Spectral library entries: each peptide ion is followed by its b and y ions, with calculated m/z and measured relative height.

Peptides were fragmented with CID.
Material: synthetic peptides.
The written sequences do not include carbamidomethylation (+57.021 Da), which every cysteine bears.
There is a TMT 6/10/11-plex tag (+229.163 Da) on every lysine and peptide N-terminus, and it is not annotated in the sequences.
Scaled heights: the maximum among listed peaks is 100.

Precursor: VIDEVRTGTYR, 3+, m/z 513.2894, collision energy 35
175.119  2 <y1>; 329.239  2 <b1>; 426.738  100 <y7^2>; 439.230  2 <y3>; 442.323  4 <b2>
471.285  3 <b6^2>; 491.259  29 <y8^2>; 496.251  5 <y4>; 557.350  27 <b3>; 597.299  6 <y5>
600.843  4 <b9^2>; 605.315  3 <y10^2>; 682.375  9 <b10^2>; 686.392  32 <b4>; 785.461  1 <b5>

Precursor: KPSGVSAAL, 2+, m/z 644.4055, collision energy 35
414.771  3 <b4^2>; 464.305  10 <b5^2>; 507.821  22 <b6^2>; 543.340  75 <b7^2>; 578.858  100 <b8^2>
587.428  27 <b1>; 701.383  8 <y8>; 927.603  4 <b5>; 1014.635  1 <b6>

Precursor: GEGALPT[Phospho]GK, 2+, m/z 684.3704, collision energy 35
287.192  3 <b1>; 376.276  10 <y1>; 416.234  20 <b2>; 433.297  100 <y2>; 473.256  4 <b3>
541.278  2 <y8^2>; 544.293  22 <b4>; 614.311  24 <y3>; 657.377  100 <b5>; 711.364  27 <y4>
754.430  2 <b6>; 824.448  5 <y5>; 895.485  3 <y6>; 935.444  4 <b7>; 952.507  11 <y7>
992.465  1 <b8>

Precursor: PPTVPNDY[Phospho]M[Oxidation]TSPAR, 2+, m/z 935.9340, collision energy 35
327.223  1 <b1>; 343.209  6 <y3>; 430.241  3 <y4>; 525.323  28 <b3>; 531.289  2 <y5>
624.392  100 <b4>; 673.776  2 <y11^2>; 678.324  1 <y6>; 721.445  2 <b5>; 772.826  1 <y13^2>
835.488  5 <b6>; 921.354  22 <y7>; 950.514  39 <b7>; 1036.380  4 <y8>; 1150.423  4 <y9>
1193.544  2 <b8>; 1247.476  95 <y10>; 1340.579  2 <b9>; 1346.545  16 <y11>; 1447.592  4 <y12>
1528.659  3 <b11>; 1544.645  7 <y13>; 1696.749  4 <b13>

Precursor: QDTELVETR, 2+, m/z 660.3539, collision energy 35
276.167  71 <y2>; 358.229  12 <b1>; 405.209  3 <y3>; 473.256  64 <b2>; 504.278  3 <y4>
574.303  7 <b3>; 617.362  27 <y5>; 703.346  37 <b4>; 746.404  5 <y6>; 816.430  39 <b5>
847.452  67 <y7>; 915.498  39 <b6>; 962.479  20 <y8>; 1044.541  100 <b7>; 1145.589  10 <b8>

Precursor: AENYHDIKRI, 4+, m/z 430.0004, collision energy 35
301.207  10 <b1>; 323.234  13 <y3^2>; 337.548  49 <y6^3>; 379.776  44 <y4^2>; 391.903  33 <y7^3>
422.711  8 <b5^2>; 437.290  54 <y5^2>; 477.266  8 <b8^3>; 480.225  13 <b6^2>; 505.819  100 <y6^2>
529.300  3 <b9^3>; 544.293  41 <b3>; 587.351  8 <y7^2>; 707.356  21 <b4>; 708.893  3 <y9^2>

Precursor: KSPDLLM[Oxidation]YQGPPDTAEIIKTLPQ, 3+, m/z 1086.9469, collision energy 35
443.774  12 <b4^2>; 500.316  3 <b5^2>; 556.858  6 <b6^2>; 587.428  3 <b1>; 630.375  8 <b7^2>
674.460  2 <b2>; 711.907  7 <b8^2>; 729.424  2 <y11^2>; 775.936  30 <b9^2>; 804.447  25 <b10^2>
815.519  8 <y5>; 826.477  21 <y13^2>; 852.973  3 <b11^2>; 854.988  1 <y14^2>; 886.540  7 <b4>
919.017  1 <y15^2>; 928.603  8 <y6>; 959.013  21 <b13^2>; 1000.549  100 <y16^2>; 1009.537  4 <b14^2>
1041.687  5 <y7>; 1045.056  4 <b15^2>; 1109.577  7 <b16^2>; 1112.708  5 <b6>; 1166.119  12 <b17^2>
1170.729  5 <y8>; 1222.661  9 <b18^2>; 1241.767  5 <y9>; 1259.743  5 <b7>; 1342.814  6 <y10>
1401.290  4 <b19^2>; 1422.807  4 <b8>; 1451.814  5 <b20^2>; 1457.841  1 <y11>; 1508.356  24 <b21^2>
1550.865  12 <b9>; 1554.894  3 <y12>; 1607.887  14 <b10>; 1651.947  5 <y13>; 1708.968  7 <y14>

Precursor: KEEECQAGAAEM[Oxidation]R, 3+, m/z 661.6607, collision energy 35
423.260  17 <b3^2>; 487.782  33 <b4^2>; 567.797  17 <b5^2>; 631.826  50 <b6^2>; 634.256  83 <y11^2>
650.293  17 <y6>; 695.855  33 <b8^2>; 731.374  50 <b9^2>; 766.893  33 <b10^2>; 831.414  100 <b11^2>
904.932  17 <b12^2>

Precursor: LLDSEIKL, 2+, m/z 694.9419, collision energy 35
343.254  22 <b1>; 456.338  16 <b2>; 467.276  3 <y6^2>; 489.360  16 <y2>; 523.818  9 <y7^2>
571.365  100 <b3>; 602.444  21 <y3>; 629.395  99 <b7^2>; 658.397  8 <b4>; 731.486  4 <y4>
787.440  22 <b5>; 818.518  93 <y5>; 900.524  10 <b6>; 933.545  24 <y6>; 1046.630  31 <y7>

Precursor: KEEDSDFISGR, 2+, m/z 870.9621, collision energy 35
319.172  2 <y3>; 432.257  3 <y4>; 579.325  100 <y5>; 581.803  12 <b6^2>; 587.428  11 <b1>
655.337  12 <b7^2>; 694.352  2 <y6>; 711.879  10 <b8^2>; 716.471  12 <b2>; 755.396  4 <b9^2>
781.384  77 <y7>; 783.906  11 <b10^2>; 845.513  13 <b3>; 896.411  10 <y8>; 960.540  93 <b4>
1025.453  7 <y9>; 1047.572  2 <b5>; 1154.496  9 <y10>; 1162.599  88 <b6>; 1309.668  5 <b7>
1422.752  4 <b8>; 1509.784  1 <b9>; 1566.805  6 <b10>